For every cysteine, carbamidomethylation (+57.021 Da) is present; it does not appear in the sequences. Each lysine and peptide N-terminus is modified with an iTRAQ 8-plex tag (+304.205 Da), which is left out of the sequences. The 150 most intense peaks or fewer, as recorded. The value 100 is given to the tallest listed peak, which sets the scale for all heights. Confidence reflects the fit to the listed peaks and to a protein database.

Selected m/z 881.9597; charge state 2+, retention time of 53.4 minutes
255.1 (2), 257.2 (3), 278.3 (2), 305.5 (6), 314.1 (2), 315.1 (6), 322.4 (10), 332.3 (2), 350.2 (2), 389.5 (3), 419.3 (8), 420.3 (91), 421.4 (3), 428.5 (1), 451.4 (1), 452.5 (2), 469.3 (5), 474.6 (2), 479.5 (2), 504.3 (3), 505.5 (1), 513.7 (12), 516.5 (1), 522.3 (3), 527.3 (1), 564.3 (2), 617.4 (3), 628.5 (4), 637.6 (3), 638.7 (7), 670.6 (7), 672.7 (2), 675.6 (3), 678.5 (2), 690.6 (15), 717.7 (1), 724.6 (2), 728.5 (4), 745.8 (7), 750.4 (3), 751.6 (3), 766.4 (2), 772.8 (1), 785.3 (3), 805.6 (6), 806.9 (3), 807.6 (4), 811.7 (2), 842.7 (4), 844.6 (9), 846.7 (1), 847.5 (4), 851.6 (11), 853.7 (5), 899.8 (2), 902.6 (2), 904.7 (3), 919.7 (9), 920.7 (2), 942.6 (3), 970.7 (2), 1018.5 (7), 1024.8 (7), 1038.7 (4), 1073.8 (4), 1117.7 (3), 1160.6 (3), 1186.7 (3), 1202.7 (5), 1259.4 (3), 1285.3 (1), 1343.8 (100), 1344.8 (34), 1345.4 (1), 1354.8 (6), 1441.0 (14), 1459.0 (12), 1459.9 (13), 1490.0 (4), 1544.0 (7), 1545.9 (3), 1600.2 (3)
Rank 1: DPEVVNDESSLVR, probability 99%
Modifications: only the fixed ones; Monoisotopic mass: 1761.9052 Da; Share of listed intensity explained: 54%; Cleavages seen: 8 of 12; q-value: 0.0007; From protein: Beta-secretase 2 (Bace2, Q6IE75); Residues: 498-510; Neutral mass: 1761.905 Da; Order taken from the database: P2-E3, S9-L11, V12-R13
Explained peaks:
y(12): 1343.8
b(1): 420.3
y(12) 13C: 1344.8
y(6): 690.6
b(5): 844.6
y(8): 919.7
y(9): 1018.5
y(7): 805.6
b(8): 1202.7
b(7): 1073.8
b(3)-H2O: 628.5
b(11): 1490.0
b(1) 13C: 421.4
y(10): 1117.7
y(8) 13C: 920.7

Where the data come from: The sample derives from Rattus rattus. The digestion used trypsin. Instrument and fragmentation method: LTQ Orbitrap Velos, CID. Expect fragment mass errors of up to 0.5 m/z.